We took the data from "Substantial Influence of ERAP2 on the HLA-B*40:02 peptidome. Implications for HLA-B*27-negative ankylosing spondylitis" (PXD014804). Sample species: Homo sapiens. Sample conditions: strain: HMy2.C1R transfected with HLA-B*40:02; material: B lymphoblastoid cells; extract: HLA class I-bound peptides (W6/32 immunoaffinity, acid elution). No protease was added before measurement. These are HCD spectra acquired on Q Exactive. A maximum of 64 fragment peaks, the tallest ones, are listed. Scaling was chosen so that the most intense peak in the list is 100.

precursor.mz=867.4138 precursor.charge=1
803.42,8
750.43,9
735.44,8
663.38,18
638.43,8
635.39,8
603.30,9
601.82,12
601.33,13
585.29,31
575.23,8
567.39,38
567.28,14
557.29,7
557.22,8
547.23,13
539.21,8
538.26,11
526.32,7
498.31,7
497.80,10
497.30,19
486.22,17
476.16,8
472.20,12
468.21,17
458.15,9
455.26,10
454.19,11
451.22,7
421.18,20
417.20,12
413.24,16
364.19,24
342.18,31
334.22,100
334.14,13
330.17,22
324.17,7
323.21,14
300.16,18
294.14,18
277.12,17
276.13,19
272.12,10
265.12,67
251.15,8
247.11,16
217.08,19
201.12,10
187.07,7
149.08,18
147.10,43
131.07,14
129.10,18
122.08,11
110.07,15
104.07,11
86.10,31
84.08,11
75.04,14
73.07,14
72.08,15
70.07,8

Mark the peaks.
265.12 (y2 +M(ox)V), 364.19 (y3 +V), 451.22 (y4 +S), 538.26 (y5 +S), 217.08 (b2 +SE), 330.17 (b3 +I), 417.20 (b4 +S), 603.30 (b6 +SV), 201.12 (y2-CH4SO), 247.11 (y2-H2O), 486.22 (b5-H2O), 585.29 (b6-H2O), 803.42 (precursor-CH4SO), 334.14 (internal SVM(ox)), 421.18 (internal SSVM(ox)), 72.08 (immonium V), 86.10 (immonium L/I)

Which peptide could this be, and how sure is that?
SEISSVM(ox)V
Reliability: 99%

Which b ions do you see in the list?
b2, b3, b4 and b6.

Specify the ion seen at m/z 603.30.
The ion at m/z 603.30 is b6, corresponding to the first 6 residues (SEISSV), charge 1+.